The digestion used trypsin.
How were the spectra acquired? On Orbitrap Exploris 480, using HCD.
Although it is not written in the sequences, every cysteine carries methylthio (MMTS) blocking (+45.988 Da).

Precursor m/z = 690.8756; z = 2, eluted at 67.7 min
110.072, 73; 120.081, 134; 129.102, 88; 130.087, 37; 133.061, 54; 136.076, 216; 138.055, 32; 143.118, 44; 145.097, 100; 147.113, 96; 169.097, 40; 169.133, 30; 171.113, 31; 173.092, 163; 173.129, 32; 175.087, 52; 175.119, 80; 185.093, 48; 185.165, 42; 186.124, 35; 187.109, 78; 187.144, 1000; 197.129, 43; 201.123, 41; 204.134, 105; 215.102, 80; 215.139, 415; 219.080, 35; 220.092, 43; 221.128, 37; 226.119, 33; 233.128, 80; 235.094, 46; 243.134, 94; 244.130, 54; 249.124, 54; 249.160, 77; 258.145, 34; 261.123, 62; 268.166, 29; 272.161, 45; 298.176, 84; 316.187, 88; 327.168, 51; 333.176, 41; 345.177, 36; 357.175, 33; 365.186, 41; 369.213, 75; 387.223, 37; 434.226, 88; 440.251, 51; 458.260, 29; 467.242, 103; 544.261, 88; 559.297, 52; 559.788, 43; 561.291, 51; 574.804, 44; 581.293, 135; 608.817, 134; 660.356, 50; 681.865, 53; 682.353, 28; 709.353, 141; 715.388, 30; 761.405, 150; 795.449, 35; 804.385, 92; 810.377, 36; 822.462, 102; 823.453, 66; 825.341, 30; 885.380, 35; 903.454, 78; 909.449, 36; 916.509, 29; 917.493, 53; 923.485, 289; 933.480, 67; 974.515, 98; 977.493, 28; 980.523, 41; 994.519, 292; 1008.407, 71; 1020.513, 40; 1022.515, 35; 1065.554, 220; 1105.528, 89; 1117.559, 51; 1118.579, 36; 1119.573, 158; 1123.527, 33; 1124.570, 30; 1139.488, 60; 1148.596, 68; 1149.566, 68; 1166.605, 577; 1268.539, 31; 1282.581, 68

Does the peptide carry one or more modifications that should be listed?
No, none to report.

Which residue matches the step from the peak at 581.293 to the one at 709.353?
The difference is 128.060, which corresponds to glutamine (Q), residue mass 128.059.

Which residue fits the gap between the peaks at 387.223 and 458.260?
The separation is 71.037, consistent with alanine (A) at residue mass 71.037.

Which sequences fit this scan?
TITAATLQFTEGK (secure, 99%)

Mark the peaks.
m/z 120.08: immonium F
m/z 129.10: y1-H2O
m/z 130.09: y1-NH3
m/z 145.10: int(TA-CO)
m/z 147.11: y1
m/z 173.09: int(TA)
m/z 186.12: y2-H2O
m/z 187.11: y2-NH3
m/z 187.14: a2
m/z 197.13: b2-H2O
m/z 204.13: y2
m/z 215.14: b2
m/z 221.13: int(FT-CO)
m/z 226.12: int(TAA-H2O)
m/z 244.13: int(TAA)
m/z 249.12: int(FT)
m/z 298.18: b3-H2O
m/z 316.19: b3
m/z 333.18: y3
m/z 345.18: int(TAAT)
m/z 369.21: b4-H2O
m/z 387.22: b4
m/z 434.23: y4
m/z 440.25: b5-H2O
m/z 458.26: b5
m/z 574.80: y11-H2O²⁺
m/z 581.29: y5
m/z 681.87: prec-H2O²⁺
m/z 682.35: prec-NH3²⁺
m/z 709.35: y6
m/z 923.49: y8
m/z 977.49: y9-NH3
m/z 994.52: y9
m/z 1065.55: y10
m/z 1148.60: y11-H2O
m/z 1166.61: y11

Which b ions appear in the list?
b2, b3, b4 and b5.